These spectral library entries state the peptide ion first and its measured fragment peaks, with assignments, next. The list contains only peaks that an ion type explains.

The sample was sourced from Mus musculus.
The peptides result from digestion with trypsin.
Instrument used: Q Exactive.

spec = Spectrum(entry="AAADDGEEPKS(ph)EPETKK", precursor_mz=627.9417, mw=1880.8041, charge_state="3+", data=[(129.103,100,"y1-H2O"),(143.082,97,"b2"),(147.113,32,"y1"),(602.356,29,"y5"),(1025.561,26,"y9-H3PO4"),(821.387,26,"y15-H3PO4^2"),(130.086,22,"y1-NH3"),(376.256,20,"y3"),(800.417,17,"y7-H3PO4"),(513.287,11,"y9-H3PO4^2"),(302.099,9,"internal-ADD"),(728.347,8,"y13-H3PO4^2"),(785.871,8,"y14-H3PO4^2"),(670.836,7,"y12-H3PO4^2"),(275.206,7,"y2"),(214.119,7,"b3"),(316.113,6,"internal-GEE"),(288.082,6,"internal-DDG")])
Reliability: confident, 99%

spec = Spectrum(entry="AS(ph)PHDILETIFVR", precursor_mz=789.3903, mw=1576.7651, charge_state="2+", data=[(1105.627,100,"y9"),(877.510,92,"y7"),(990.589,71,"y8"),(1242.686,57,"y10"),(764.427,46,"y6"),(175.118,42,"y1"),(740.398,42,"precursor-H3PO4^2"),(490.201,39,"b5-H3PO4"),(635.385,32,"y5"),(235.117,27,"internal-PH"),(603.290,26,"b6-H3PO4"),(120.080,24,"Imm-F"),(375.177,18,"b4-H3PO4"),(621.846,12,"y10^2"),(716.365,11,"b7-H3PO4"),(404.228,11,"y3-NH3"),(421.256,9,"y3"),(534.341,7,"y4"),(472.195,7,"b8^2"),(946.455,7,"b9-H3PO4"),(238.116,5,"b3-H3PO4"),(463.225,5,"internal-PHDI")])
Reliability: confident, 99%

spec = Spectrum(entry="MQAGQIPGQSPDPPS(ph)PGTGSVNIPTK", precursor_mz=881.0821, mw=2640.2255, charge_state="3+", data=[(345.213,100,"y3"),(582.250,88,"internal-PGQSPD"),(257.124,35,"internal-QAG"),(370.171,31,"internal-PGQS"),(147.113,27,"y1"),(629.310,26,"b6"),(129.102,25,"y1-H2O"),(716.342,24,"y14^2"),(1070.588,24,"y11"),(260.107,24,"b2"),(283.139,22,"internal-PGQ"),(1139.611,22,"y12-H3PO4"),(516.227,17,"b5"),(667.358,15,"y14-H3PO4^2"),(248.160,15,"y2"),(1333.699,15,"y14-H3PO4"),(130.086,14,"y1-NH3"),(707.344,13,"y14-H2O^2"),(331.143,12,"b3"),(570.304,12,"y12-H3PO4^2"),(388.164,12,"b4"),(612.283,11,"b6-NH3"),(362.110,11,"internal-PPS(ph)"),(601.313,10,"a6"),(327.203,10,"y3-H2O"),(815.452,10,"y8"),(916.507,8,"y9"),(370.210,8,"internal-AGQI")])
Reliability: confident, 99%

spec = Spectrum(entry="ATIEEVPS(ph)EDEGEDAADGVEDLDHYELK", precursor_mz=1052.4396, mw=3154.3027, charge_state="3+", data=[(1317.629,100,"y11"),(689.359,98,"y5"),(268.165,95,"b3-H2O"),(243.134,91,"internal-IE"),(259.092,90,"internal-EE"),(526.248,86,"b5-H2O"),(372.177,84,"internal-IEE"),(544.260,77,"b5"),(1161.537,71,"y9"),(1208.007,68,"y22-H3PO4^2"),(1432.652,65,"y12"),(625.319,61,"b6-H2O"),(415.219,54,"b4"),(129.102,51,"y1-H2O"),(136.076,48,"Imm-Y"),(215.139,47,"internal-TI"),(358.161,47,"internal-EEV"),(1574.713,44,"y14"),(552.303,43,"y4"),(1503.708,43,"y13"),(917.474,42,"y7"),(260.197,41,"y2"),(1032.510,38,"y8"),(241.082,37,"internal-EE-H2O"),(147.113,37,"y1"),(397.209,35,"b4-H2O"),(804.390,32,"y6"),(245.076,32,"internal-ED"),(340.150,32,"internal-EEV-H2O"),(302.099,28,"internal-DEG"),(173.092,27,"b2"),(1689.768,26,"y15"),(643.330,26,"b6"),(455.212,25,"internal-EEVP"),(155.081,24,"b2-H2O"),(473.226,23,"internal-TIEE"),(197.128,23,"internal-VP"),(227.066,23,"internal-ED-H2O"),(130.086,22,"y1-NH3")])
Reliability: confident, 99%

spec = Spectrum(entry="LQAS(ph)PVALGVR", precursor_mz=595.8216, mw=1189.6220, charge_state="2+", data=[(851.509,100,"y9-H3PO4"),(711.450,54,"y7"),(242.149,46,"b2"),(175.118,31,"y1"),(515.330,21,"y5"),(780.477,19,"y8-H3PO4"),(225.123,18,"b2-NH3"),(331.207,15,"y3"),(614.399,13,"y6"),(444.293,13,"y4"),(169.133,5,"internal-PV-CO"),(197.128,4,"internal-PV"),(530.274,4,"y10-H2O^2"),(313.187,3,"b3")])
Reliability: probable, 90%